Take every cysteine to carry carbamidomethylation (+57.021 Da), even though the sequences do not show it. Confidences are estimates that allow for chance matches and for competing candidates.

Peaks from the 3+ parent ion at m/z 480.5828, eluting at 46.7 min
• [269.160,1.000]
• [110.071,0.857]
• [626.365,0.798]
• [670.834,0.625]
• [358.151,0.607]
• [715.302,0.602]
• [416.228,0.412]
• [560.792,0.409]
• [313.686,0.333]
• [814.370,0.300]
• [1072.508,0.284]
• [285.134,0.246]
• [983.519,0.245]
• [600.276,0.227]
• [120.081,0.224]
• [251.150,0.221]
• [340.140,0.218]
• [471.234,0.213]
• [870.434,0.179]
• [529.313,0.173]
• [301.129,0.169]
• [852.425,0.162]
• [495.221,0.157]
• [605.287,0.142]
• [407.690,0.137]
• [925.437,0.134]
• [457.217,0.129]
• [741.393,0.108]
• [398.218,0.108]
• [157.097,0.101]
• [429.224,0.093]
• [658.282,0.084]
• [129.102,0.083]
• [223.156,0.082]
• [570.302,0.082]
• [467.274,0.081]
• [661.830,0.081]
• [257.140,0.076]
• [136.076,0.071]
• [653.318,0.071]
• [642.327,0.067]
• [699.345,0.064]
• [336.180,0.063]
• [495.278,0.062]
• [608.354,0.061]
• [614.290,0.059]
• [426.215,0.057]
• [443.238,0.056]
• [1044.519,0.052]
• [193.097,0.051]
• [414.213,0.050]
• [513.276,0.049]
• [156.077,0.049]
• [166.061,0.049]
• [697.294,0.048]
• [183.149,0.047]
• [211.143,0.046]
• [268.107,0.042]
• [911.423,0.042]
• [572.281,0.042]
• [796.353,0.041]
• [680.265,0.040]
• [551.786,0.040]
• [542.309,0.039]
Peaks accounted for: 269.160 (y2), 110.071 (immonium H), 626.365 (y5), 670.834 (y11^2+), 358.151 (GYH internal), 416.228 (y3), 560.792 (y9^2+), 313.686 (y5^2+), 814.370 (b7), 285.134 (FH internal), 983.519 (y8), 120.081 (immonium F), 251.150 (y2-H2O), 471.234 (GYHL internal), 870.434 (y7), 529.313 (y4), 301.129 (YH internal), 852.425 (y7-H2O), 495.221 (HLED internal), 407.690 (b7^2+), 457.217 (b4), 741.393 (y6), 398.218 (y3-H2O), 157.097 (b2), 429.224 (a4), 129.102 (a2), 570.302 (b5), 661.830 (y11-H2O^2+), 257.140 (FH-CO internal), 136.076 (immonium Y), 642.327 (y10^2+), 699.345 (b6), 495.278 (PLFH internal), 414.213 (YHL internal), 183.149 (PL-CO internal), 211.143 (PL internal), 911.423 (b8), 796.353 (b7-H2O), 551.786 (y9-H2O^2+), 542.309 (a5)
Match: VGYHLEDPLFHL - 99%
Modified residues: none; Theoretical neutral mass: 1438.7245 Da; Mass error: +1.4 ppm; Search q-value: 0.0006; Neutral mass: 1438.727 Da; Peptide ends: one end was not made by the enzyme

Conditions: Experimental condition: run type: standard; material: synthetic tryptic peptide pool. The spectra come from Orbitrap Fusion ETD, and fragmentation was by HCD. Origin: chemical peptide synthesis.